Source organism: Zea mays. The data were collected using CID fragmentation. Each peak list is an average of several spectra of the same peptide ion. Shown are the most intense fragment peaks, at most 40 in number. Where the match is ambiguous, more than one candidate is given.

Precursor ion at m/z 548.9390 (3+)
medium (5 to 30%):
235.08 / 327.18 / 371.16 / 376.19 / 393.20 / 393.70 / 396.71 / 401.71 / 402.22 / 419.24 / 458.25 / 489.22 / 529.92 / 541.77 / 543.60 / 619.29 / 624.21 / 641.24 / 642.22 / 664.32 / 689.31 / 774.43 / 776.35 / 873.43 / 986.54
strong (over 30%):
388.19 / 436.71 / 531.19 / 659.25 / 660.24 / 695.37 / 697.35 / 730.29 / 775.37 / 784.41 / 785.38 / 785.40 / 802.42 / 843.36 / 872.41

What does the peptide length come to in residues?
The peptide is 15 residues long.

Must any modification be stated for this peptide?
Yes: carbamidomethylation on C11.

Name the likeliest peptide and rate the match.
NHRPPLSLAQC(cam)SGAH
Posterior probability: 99%

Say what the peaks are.
371.16 [y4], 531.19 [y5], 659.25 [y6], 730.29 [y7], 843.36 [y8], 619.29 [y12++], 697.35 [y13++], 802.42 [b7], 401.71 [b7++], 458.25 [b8++], 986.54 [b9], 641.24 [y6-H2O], 642.22 [y6-NH3], 235.08 [b2-NH3], 784.41 [b7-H2O], 785.40 [b7-NH3], 393.20 [b7-NH3++], 774.43 [a7], 660.24 [y6 iso1]

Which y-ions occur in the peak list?
y4, y5, y6, y7, y8, y12 and y13.

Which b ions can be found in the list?
b7, b8 and b9.